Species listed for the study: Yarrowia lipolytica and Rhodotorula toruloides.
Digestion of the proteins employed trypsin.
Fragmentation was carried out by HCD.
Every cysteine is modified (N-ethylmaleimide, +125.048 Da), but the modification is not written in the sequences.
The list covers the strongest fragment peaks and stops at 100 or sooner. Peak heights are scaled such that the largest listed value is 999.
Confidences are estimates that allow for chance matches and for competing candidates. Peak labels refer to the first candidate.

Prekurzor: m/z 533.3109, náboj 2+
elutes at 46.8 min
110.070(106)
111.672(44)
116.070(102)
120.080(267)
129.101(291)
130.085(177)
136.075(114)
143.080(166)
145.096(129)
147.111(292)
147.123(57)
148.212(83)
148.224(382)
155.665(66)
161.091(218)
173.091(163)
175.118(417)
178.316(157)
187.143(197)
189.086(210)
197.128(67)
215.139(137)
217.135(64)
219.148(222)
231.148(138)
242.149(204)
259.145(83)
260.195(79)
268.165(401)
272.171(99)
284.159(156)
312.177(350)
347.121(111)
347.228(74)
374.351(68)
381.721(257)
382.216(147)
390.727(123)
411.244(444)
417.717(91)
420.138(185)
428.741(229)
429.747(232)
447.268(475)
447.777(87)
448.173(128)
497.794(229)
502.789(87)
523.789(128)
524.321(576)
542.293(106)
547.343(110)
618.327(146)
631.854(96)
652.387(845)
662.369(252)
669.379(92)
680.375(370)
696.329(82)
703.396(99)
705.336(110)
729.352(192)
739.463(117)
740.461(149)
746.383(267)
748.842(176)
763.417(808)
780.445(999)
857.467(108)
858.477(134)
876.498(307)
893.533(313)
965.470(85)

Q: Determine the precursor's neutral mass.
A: By the relation M = (m/z − 1.00728) × 2, M is 1064.607 Da.

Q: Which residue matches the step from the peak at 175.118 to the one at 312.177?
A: Taking the difference yields 137.059, in agreement with histidine (H), residue mass 137.059.

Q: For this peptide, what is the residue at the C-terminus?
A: Arginine (R).

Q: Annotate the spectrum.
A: H immonium 110.07; a_2+ 145.10; b_2+ 173.09; y_1+ 175.12; int TI-CO 187.14; int TI-H2O 197.13; int TI 215.14; int IQ 242.15; b_3-H2O+ 268.17; y_2+ 312.18; y_6-NH3++ 382.22; y_6++ 390.73; y_3+ 411.24; y_7++ 447.27; y_8++ 497.79; b_5+ 542.29; y_5+ 652.39; y_6-NH3+ 763.42; y_6+ 780.45; y_7-NH3+ 876.50; y_7+ 893.53

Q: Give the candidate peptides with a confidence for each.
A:
#1 ATIQQIVHR [secure]

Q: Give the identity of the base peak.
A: m/z 780.445 is y_6+: the last 6 residues (QQIVHR), charge 1+.

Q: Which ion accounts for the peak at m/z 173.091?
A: For m/z 173.091, the assignment is b_2+: the first 2 residues (AT), charge 1+.

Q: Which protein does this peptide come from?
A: Rho GTPase activation protein domain containing protein (Rt10032_c07g3085, A0A511KFB5, Rhodotorula toruloides), residues 457 to 465 (not unique: other genes encoding it, 3).